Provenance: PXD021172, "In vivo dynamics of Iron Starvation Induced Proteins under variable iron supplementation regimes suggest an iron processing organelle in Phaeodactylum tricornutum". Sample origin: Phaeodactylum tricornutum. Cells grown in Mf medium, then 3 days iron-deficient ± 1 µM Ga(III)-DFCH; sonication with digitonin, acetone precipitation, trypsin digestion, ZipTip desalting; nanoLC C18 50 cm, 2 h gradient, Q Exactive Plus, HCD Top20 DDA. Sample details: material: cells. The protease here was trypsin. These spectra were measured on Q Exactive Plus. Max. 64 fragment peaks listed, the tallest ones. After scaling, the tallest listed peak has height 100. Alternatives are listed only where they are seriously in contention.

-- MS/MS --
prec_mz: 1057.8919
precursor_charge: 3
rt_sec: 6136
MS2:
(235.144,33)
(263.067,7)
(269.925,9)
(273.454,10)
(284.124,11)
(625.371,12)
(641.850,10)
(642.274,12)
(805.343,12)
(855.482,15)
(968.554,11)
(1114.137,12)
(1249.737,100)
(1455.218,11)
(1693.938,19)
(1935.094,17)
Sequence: YVPDAASAEYAVGAIEAMLPAILQAANPARK, tentative
Observed mass: 3170.654 Da
Fragment ions: 235.144: a2, 284.124: int. PDA, 625.371: y12^2+, 855.482: y8, 968.554: y9, 1249.737: y12, 1693.938: y16, 1935.094: y19